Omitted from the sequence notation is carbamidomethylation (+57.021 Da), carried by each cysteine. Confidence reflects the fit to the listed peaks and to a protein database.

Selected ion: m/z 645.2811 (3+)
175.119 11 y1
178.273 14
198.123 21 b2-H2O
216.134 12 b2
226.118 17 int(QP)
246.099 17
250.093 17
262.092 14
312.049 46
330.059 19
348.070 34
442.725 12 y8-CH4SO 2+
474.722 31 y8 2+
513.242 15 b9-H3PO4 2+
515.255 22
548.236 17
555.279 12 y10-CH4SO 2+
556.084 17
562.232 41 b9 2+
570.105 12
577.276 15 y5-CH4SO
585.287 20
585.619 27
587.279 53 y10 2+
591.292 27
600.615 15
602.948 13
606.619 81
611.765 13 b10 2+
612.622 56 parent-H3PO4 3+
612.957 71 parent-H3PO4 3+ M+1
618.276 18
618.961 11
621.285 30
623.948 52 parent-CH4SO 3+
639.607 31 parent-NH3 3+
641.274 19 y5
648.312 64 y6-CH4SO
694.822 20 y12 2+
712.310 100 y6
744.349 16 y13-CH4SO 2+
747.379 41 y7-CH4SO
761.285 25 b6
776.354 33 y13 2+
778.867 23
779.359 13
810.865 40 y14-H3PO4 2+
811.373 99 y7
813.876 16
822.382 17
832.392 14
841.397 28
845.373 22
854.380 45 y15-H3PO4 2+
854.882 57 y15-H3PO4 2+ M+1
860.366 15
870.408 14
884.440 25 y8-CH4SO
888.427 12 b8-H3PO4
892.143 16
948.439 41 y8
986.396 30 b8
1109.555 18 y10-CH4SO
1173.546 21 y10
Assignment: KSS(ph)YSQPQHVAMM(ox)TSR
Confidence in the match: 0.50
Close rivals: KSS(ph)YSQPQHVAM(ox)MTSR, 0.40

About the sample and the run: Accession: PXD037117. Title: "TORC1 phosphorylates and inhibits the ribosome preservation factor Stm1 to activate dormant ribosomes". Species listed for the study: Saccharomyces cerevisiae and Homo sapiens. Conditions of this sample: extract: phosphopeptides (Fe(III)-IMAC enrichment). Spectra were acquired on Orbitrap Fusion Lumos.